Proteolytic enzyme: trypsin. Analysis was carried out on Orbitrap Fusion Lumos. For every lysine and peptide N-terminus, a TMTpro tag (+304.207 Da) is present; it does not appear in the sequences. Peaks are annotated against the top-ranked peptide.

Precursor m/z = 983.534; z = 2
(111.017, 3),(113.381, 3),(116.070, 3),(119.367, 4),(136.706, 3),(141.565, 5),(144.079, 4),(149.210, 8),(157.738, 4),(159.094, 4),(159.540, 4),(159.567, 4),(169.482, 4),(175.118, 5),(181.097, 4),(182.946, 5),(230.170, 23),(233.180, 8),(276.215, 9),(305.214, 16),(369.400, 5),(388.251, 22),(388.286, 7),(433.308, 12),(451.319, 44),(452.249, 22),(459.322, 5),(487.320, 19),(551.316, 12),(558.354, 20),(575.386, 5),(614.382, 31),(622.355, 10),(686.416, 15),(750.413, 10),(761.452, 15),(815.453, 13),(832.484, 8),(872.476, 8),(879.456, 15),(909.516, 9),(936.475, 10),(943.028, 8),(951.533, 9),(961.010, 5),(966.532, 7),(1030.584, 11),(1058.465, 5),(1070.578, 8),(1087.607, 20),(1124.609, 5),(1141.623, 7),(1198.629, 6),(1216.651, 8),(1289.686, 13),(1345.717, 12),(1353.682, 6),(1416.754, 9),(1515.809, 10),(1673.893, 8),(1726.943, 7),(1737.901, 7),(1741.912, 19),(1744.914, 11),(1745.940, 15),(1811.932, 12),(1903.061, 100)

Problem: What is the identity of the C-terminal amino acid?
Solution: Lysine, written K.

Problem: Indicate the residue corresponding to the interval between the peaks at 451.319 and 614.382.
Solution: The spacing comes out at 163.063. That corresponds to tyrosine (Y), residue mass 163.063.

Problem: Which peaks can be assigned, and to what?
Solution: 451.32 y1; 614.38 y2; 761.45 y3; 832.48 y4; 1030.58 y6; 1087.61 y7; 1216.65 y8; 452.25 b1; 551.32 b2; 622.36 b3; 750.41 b4; 879.46 b5; 936.48 b6; 433.31 y1-H2O; 815.45 y4-NH3; 1070.58 y7-NH3; 1198.63 y8-H2O; 487.32 b2-CH4SO; 558.35 b3-CH4SO; 686.42 b4-CH4SO; 872.48 b6-CH4SO; 951.53 parent-CH4SO++; 305.21 cleaved tag

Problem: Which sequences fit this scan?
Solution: M(+15.99)VAQEGPTAFYK
Estimated probability: 99%

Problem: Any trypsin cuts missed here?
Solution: No.

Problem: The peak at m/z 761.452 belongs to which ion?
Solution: For m/z 761.452, the assignment is y3: the last 3 residues (FYK), charge 1+.

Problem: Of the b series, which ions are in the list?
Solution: b1, b2, b3, b4, b5 and b6.

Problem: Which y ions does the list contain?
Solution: y1, y2, y3, y4, y6, y7 and y8.